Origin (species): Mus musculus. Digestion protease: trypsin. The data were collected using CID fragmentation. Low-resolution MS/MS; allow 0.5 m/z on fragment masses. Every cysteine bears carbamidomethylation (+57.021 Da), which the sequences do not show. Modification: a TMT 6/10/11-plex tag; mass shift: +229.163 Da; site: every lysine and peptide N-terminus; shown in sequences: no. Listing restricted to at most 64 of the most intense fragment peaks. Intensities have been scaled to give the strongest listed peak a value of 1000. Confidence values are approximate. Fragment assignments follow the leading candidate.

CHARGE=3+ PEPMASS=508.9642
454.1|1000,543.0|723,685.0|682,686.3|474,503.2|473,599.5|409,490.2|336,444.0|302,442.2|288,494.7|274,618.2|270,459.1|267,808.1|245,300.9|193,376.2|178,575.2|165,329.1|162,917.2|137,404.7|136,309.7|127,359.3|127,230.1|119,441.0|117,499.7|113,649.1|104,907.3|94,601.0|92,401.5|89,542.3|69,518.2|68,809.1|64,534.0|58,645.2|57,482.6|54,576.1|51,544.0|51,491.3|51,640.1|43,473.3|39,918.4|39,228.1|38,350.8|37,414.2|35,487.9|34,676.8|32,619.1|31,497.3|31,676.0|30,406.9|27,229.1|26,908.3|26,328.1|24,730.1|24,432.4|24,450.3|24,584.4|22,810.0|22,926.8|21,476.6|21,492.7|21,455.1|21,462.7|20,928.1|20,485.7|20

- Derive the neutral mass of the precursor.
  1523.871 Da, where the mass equals 3 times (m/z − 1.00728).

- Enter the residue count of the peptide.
  Residue count: 10.

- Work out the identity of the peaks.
  y1 (376.2), y2 (490.2), y3 (618.2), y3(2+) (309.7), y5(2+) (441.0), b5 (645.2), b6 (808.1), b6(2+) (404.7), b7 (907.3), b7(2+) (454.1), b8(2+) (518.2), b9(2+) (575.2), y4(2+) or y1-NH3 (359.3), precursor-H2O(3+) (503.2), y2 13C (491.3), y3 13C (619.1), b6 13C (809.1), b7 13C (908.3)

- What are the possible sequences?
    SISGAYVQNK	firm

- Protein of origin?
  Nuclear autoantigenic sperm protein (Nasp, Q99MD9), residues 242 to 251.

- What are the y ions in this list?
  y1, y2, y3 and y5.

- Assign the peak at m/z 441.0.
  mz=441.0; ion=y5(2+); description=the last 5 residues (YVQNK), charge 2+